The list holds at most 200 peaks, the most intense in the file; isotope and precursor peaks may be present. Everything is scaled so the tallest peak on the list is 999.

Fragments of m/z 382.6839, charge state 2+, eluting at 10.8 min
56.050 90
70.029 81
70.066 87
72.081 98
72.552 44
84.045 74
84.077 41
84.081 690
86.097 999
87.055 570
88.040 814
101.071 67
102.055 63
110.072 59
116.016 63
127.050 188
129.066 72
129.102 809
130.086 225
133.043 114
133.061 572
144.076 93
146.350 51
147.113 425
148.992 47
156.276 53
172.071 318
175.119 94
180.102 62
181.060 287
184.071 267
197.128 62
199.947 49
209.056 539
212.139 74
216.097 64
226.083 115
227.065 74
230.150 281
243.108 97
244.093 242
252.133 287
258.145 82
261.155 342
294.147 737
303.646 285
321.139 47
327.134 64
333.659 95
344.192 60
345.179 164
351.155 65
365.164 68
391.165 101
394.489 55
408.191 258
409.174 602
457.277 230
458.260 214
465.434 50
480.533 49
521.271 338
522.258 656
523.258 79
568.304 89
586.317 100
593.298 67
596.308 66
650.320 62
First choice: NGAIDM(ox)K
How sure: secure, 99%
Elemental formula: C30H53N9O12S
Calculated monoisotopic mass: 763.3534 Da
Precursor error: -0.3 ppm
Matched intensity: 57%
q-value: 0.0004
From protein: Glycine cleavage system P protein (MEDL_18607, A0A8S3R8L1)
Location: 656-662
Organism: Mytilus edulis
Annotated peaks:
y1	147.113
y2	294.147
y3	409.174
y4	522.258
y5	593.298
y6	650.320
b2	172.071
b3	243.108
y1-H2O	129.102
y1-NH3	130.086
y2-CH4SO	230.150
y3-CH4SO	345.179
y3-H2O	391.165
y4-CH4SO	458.260
y6-CH4SO	586.317
b3-NH3	226.083
a1	87.055
a2	144.076
imm K-NH3	84.081
imm L/I	86.097
imm D	88.040
y4 iso1	523.258

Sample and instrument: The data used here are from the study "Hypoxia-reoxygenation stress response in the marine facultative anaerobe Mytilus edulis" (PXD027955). The analysed material came from Mytilus edulis. The enzyme used for digestion was trypsin. Recorded on Q Exactive.